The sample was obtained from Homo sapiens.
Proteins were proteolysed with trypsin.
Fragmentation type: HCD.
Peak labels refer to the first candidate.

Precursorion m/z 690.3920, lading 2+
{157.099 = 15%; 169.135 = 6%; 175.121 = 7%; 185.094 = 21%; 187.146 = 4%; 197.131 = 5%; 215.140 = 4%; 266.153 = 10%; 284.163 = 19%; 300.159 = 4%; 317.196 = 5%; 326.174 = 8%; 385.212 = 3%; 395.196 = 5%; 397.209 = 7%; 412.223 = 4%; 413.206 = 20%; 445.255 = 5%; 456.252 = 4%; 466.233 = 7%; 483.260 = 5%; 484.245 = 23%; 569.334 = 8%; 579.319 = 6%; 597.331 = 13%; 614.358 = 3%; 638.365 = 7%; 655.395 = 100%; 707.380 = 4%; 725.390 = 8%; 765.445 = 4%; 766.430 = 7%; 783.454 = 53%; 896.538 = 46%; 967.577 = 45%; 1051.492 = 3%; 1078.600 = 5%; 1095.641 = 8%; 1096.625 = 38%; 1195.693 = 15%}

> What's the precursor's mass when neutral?
Taking the proton mass 1.00728 off the m/z and then multiplying by 2 gives 1378.769 Da.

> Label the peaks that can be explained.
a2 157.099
int PV-CO 169.135
y1 175.121
b2 185.094
int PV 197.131
b3-H2O 266.153
b3 284.163
int VQ(+0.98)A 300.159
y3 317.196
int PVQ(+0.98) 326.174
a4 385.212
b4-H2O 395.196
int PVQ(+0.98)A 397.209
b4 413.206
y4 445.255
a5 456.252
b5-H2O 466.233
b5 484.245
a6 569.334
b6-H2O 579.319
b6 597.331
y6-NH3 638.365
y6 655.395
b7-H2O 707.380
b7 725.390
y7-NH3 766.430
y7 783.454
y8 896.538
y9 967.577
y10 1096.625
y11 1195.693

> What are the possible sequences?
* SPVQ(+0.98)ALQPLQAAR (0.99)